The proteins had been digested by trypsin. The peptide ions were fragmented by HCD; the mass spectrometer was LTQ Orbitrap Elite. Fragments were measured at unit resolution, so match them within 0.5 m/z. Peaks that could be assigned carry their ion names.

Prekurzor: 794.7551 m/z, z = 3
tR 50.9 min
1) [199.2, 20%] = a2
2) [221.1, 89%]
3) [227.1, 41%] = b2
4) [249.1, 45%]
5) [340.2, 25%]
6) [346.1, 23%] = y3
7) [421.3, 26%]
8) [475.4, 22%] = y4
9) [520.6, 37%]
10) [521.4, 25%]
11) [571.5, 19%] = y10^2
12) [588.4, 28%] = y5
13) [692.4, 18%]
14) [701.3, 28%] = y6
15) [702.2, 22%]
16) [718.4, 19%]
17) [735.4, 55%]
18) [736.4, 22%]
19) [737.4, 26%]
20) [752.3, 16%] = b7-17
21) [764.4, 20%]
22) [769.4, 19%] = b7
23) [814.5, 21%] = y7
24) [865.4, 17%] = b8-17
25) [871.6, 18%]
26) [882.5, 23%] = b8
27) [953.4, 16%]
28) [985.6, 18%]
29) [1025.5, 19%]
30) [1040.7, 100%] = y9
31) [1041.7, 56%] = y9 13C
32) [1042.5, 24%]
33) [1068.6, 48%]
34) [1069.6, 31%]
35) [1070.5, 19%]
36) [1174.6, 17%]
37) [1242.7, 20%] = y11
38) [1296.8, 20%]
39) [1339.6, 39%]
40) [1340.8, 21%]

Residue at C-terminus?
The residue is arginine (R).

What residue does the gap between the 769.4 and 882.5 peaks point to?
Observed difference: 113.1. Matching residue: leucine or isoleucine (L/I). Residue mass: 113.1.

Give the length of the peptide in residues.
21 residues in total.

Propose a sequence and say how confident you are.
LLNNSNLLEETTPEIILEGNR - 99%

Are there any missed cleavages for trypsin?
Missed cleavages: none.

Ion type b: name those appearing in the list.
b2, b7 and b8.